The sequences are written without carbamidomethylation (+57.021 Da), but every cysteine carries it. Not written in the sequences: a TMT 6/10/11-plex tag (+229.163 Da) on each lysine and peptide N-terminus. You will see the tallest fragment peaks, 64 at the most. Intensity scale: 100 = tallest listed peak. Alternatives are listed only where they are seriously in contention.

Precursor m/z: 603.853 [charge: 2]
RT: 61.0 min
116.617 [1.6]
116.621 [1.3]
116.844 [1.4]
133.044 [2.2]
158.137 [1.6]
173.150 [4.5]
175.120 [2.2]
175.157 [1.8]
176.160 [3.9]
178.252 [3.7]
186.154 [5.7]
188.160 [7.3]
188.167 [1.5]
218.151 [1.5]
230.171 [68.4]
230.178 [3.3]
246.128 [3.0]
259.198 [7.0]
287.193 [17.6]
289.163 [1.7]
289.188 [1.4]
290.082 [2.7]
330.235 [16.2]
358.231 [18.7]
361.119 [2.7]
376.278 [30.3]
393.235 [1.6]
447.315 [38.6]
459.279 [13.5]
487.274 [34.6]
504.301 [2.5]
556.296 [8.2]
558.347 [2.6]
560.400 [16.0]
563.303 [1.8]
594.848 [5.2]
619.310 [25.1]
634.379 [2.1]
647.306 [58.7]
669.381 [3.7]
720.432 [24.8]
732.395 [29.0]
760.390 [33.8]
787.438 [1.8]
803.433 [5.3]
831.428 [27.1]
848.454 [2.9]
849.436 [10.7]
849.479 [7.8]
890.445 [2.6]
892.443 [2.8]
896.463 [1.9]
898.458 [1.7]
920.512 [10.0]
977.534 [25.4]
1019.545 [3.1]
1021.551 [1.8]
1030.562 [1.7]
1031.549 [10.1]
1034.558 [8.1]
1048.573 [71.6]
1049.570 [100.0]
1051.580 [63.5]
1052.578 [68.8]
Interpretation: GAECIAK
Assignment confidence: 0.99
Competing matches: none
Intensity explained: 52%
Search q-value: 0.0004
Protein match: uroporphyrinogen-III C-methyltransferase (Dhaf_3353, B8G2M1)
Location: 23-29
Protein's organism: Desulfitobacterium hafniense
Order taken from the database: none
Fragment assignments: [(133.044, "imm. C(cam)"), (230.171, "tag ion"), (259.198, "a1"), (287.193, "b1"), (330.235, "a2"), (358.231, "b2"), (361.119, "internal-AEC"), (376.278, "y1"), (447.315, "y2"), (459.279, "a3"), (487.274, "b3"), (560.400, "y3"), (594.848, "precursor-H2O++"), (619.310, "a4"), (647.306, "b4"), (720.432, "y4"), (732.395, "a5"), (760.390, "b5"), (803.433, "a6"), (831.428, "b6"), (849.479, "y5"), (920.512, "y6")]

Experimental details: The sample was sourced from Desulfitobacterium hafniense DCB-2. Recorded for this sample: strain: DCB-2; material: cells; extract: OFF-Gel peptide fraction; fraction: 06. Cleavage enzyme: trypsin. MS instrument: Orbitrap Fusion Lumos | fragmentation: HCD.